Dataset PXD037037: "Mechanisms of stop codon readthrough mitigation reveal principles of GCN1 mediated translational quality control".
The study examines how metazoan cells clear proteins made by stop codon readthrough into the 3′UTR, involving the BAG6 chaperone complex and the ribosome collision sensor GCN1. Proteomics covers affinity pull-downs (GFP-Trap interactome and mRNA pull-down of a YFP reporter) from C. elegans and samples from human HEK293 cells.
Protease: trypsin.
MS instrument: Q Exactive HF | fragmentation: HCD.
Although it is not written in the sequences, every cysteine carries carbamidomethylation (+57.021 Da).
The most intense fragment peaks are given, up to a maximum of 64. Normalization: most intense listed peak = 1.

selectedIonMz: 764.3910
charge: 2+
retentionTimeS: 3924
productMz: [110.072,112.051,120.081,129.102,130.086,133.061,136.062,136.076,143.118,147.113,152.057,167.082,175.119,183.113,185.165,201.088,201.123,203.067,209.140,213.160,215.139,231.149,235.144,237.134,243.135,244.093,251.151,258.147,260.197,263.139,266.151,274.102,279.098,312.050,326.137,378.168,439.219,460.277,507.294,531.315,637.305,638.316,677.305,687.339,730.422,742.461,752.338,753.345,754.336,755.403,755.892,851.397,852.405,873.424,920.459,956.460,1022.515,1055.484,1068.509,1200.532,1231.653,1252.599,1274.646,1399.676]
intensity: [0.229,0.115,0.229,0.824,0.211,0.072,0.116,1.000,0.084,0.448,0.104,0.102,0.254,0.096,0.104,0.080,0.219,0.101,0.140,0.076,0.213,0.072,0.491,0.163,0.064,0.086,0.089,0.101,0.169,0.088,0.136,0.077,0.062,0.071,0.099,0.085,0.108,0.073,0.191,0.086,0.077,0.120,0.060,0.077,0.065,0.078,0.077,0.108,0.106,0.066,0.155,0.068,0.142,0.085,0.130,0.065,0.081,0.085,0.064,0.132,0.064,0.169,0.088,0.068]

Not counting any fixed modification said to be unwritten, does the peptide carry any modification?
No, nothing to report.

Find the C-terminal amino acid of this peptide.
Lysine, K.

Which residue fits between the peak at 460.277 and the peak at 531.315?
They sit 71.038 apart, and that matches alanine (A) (residue mass 71.037).

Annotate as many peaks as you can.
147.11 (y1) | 260.20 (y2) | 460.28 (y4) | 531.32 (y5) | 1022.52 (y9) | 1252.60 (y11) | 1399.68 (y12) | 1068.51 (b9) | 129.10 (y1-H2O) | 130.09 (y1-NH3) | 851.40 (b7-H2O) | 378.17 (FTE internal) | 120.08 (imm. F) | 136.08 (imm. Y)

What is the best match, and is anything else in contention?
{"KFTEEYAQAAEIK": "confident"}

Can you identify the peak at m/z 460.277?
m/z 460.277, ion y4, the last 4 residues (AEIK), charge 1+.

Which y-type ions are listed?
y1, y2, y4, y5, y9, y11 and y12.